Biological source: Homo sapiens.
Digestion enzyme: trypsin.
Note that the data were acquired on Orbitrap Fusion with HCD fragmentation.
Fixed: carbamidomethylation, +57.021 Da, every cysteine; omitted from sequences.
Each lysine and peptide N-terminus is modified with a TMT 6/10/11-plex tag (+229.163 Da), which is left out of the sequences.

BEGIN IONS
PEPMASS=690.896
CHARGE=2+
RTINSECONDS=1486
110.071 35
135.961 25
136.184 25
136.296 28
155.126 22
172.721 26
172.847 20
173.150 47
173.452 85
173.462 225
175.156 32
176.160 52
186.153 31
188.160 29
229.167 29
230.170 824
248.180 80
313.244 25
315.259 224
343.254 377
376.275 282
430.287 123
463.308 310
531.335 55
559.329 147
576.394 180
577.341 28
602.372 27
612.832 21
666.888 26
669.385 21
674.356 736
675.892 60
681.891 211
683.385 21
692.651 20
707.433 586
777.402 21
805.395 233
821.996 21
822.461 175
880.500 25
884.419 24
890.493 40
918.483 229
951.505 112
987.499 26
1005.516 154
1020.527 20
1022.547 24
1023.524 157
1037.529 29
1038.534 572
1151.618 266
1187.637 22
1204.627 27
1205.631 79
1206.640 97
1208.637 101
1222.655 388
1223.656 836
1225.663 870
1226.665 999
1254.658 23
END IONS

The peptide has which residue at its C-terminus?
K (lysine).

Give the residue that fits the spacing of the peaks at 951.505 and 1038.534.
Gap 87.029: serine (S), residue mass 87.032.

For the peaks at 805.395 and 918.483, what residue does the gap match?
The two peaks differ by 113.088; this matches leucine or isoleucine (L/I), residue mass 113.084.

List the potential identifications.
LSEDMLSK [almost certain, 99%]

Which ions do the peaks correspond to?
376.28 y1 | 463.31 y2 | 576.39 y3 | 707.43 y4 | 822.46 y5 | 951.51 y6 | 1038.53 y7 | 343.25 b1 | 430.29 b2 | 559.33 b3 | 674.36 b4 | 805.40 b5 | 918.48 b6 | 1005.52 b7 | 1020.53 y7-H2O | 987.50 b7-H2O | 315.26 a1 | 531.34 a3 | 777.40 a5 | 681.89 p-H2O^2 | 230.17 cleaved tag

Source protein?
Dynein axonemal heavy chain 8 (DNAH8, Q96JB1), residues 4224 to 4231.

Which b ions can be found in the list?
b1, b2, b3, b4, b5, b6 and b7.

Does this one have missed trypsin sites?
No, none.